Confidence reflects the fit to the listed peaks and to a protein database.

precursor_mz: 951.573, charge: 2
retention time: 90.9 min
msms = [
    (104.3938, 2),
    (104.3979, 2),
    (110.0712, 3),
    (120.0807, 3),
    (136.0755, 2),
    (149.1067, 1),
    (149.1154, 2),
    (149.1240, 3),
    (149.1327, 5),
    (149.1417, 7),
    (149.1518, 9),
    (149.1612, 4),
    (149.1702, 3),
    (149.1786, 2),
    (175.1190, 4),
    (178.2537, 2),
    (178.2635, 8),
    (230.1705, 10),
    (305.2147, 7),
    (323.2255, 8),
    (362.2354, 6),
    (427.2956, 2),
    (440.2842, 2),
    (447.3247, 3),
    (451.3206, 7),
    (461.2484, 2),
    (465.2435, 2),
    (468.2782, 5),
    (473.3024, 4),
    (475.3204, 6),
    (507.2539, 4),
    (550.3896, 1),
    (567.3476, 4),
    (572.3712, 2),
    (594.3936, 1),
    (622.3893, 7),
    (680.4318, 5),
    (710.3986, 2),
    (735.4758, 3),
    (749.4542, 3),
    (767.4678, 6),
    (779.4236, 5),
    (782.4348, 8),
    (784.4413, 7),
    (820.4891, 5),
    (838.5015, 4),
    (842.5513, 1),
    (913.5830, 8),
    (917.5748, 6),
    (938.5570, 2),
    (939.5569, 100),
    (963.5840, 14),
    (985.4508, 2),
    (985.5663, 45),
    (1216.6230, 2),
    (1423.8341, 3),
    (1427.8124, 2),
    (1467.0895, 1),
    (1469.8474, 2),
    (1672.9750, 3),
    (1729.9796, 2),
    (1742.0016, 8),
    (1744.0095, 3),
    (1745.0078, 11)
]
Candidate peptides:
#1 [TMTpro]-GLFIIDPNGVVK[TMTpro] + a sodium ion in place of a proton (+21.982 Da) (site open): 0.90
What each peak is: 120.0807 = imm F; 305.2147 = cleaved tag; 362.2354 = b1; 447.3247 = a2; 451.3206 = y1; 475.3204 = b2; 550.3896 = y2; 594.3936 = a3; 622.3893 = b3; 735.4758 = b4; 917.5748 = y6; 985.5663 = b6; 1427.8124 = y10

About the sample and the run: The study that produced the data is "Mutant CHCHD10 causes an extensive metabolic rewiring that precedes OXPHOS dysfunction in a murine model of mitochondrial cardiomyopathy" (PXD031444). Taxonomy: Mus musculus. For digestion, trypsin was used. Peptides were fragmented with HCD and the spectra were recorded on Orbitrap Fusion Lumos.